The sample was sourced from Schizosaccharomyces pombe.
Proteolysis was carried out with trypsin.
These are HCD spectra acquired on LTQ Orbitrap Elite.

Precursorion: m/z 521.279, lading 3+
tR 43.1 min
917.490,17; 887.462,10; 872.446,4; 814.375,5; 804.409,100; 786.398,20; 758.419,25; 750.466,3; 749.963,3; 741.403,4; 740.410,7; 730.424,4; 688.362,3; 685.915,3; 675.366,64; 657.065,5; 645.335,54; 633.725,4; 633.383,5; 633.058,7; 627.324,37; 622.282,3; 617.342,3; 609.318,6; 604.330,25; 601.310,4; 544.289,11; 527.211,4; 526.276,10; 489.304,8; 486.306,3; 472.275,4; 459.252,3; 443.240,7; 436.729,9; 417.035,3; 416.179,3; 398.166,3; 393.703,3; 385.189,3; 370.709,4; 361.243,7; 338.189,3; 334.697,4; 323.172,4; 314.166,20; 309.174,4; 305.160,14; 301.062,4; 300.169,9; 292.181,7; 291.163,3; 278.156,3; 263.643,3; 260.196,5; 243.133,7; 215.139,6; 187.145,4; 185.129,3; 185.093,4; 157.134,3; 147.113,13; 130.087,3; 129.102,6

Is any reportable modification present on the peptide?
No.

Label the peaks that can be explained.
147.113 → y_1
260.196 → y_2
361.243 → y_3
489.304 → y_4
604.330 → y_5
675.366 → y_6
338.189 → y_6^2
804.409 → y_7
917.490 → y_8
459.252 → y_8^2
443.240 → b_3
544.289 → b_4
645.335 → b_5
323.172 → b_5^2
758.419 → b_6
887.462 → b_7
129.102 → y_1-H2O
130.087 → y_1-NH3
472.275 → y_4-NH3
786.398 → y_7-H2O
393.703 → y_7-H2O^2
526.276 → b_4-H2O
263.643 → b_4-H2O^2
627.324 → b_5-H2O
314.166 → b_5-H2O^2
740.410 → b_6-H2O
370.709 → b_6-H2O^2
617.342 → a_5
730.424 → a_6
187.145 → int. TI-CO
215.139 → int. TI
243.133 → int. IE
416.179 → int. ADQT

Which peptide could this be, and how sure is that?
KWQTTIEADQTIK 0.99